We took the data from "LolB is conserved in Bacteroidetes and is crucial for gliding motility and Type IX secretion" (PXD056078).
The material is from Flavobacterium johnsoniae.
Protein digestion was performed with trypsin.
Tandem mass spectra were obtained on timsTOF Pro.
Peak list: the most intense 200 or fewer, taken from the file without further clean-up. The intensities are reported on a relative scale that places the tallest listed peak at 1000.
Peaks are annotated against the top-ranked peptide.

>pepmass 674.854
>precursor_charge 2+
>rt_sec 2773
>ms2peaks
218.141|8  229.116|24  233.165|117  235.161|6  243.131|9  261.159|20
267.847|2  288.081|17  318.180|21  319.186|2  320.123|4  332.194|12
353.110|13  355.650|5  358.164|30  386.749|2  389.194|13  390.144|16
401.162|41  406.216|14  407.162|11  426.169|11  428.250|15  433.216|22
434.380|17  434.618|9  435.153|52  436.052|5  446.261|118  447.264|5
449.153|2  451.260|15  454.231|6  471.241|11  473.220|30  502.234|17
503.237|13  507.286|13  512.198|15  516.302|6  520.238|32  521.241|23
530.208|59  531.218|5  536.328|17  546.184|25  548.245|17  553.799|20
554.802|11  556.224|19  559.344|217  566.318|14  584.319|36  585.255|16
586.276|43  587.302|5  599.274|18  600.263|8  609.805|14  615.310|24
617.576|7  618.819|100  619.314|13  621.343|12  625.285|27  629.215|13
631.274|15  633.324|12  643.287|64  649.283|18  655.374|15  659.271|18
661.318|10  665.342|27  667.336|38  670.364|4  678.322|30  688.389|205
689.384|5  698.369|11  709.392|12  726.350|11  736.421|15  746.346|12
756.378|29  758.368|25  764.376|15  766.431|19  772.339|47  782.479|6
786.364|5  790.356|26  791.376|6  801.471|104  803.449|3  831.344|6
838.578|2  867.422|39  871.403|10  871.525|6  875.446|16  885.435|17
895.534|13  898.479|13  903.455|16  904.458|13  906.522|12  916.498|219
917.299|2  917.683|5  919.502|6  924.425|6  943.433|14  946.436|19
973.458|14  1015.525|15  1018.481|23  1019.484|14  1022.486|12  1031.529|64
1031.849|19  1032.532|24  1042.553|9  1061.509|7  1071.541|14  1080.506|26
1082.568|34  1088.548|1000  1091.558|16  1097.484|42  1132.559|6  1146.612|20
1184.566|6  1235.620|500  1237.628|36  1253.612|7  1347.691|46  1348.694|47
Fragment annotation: 446.261 y4; 559.344 y5 +I; 688.389 y6 +E; 801.471 y7 +L; 916.498 y8 +D; 1031.529 y9 +D; 1088.548 y10 +G; 1235.620 y11 +F; 261.159 b2 +IF; 318.180 b3 +G; 433.216 b4 +D; 548.245 b5 +D; 661.318 b6 +L; 790.356 b7 +E; 903.455 b8 +I; 428.250 y4-H2O; 670.364 y6-H2O; 898.479 y8-H2O; 1071.541 y10-NH3; 609.805 y11-NH3++; 772.339 b7-H2O; 885.435 b8-H2O; 1184.566 b11-H2O; 233.165 a2; 520.238 a5; 633.324 a6; 875.446 a8; 1348.694 precursor; 229.116 int. DL; 288.081 int. GDD; 320.123 int. FGD; 358.164 int. DLE; 435.153 int. FGDD; 319.186 b3 M+1; 447.264 y4 M+1; 521.241 a5 M+1; 904.458 b8 M+1; 1032.532 y9 M+1
Potential peptides:
- IFGDDLEILDAK, 0.99
Modified residues: none; Elemental formula: C61H97N13O21; Calculated monoisotopic mass: 1347.6922 Da; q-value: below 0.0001; Source protein: Cobalt-zinc-cadmium resistance protein CzcA (SAMN05444388_104237, A0A1M5MNE7); Location: 688-699; Taxon: Flavobacterium johnsoniae; Measured neutral mass: 1347.693 Da; Order taken from the database: L9-K12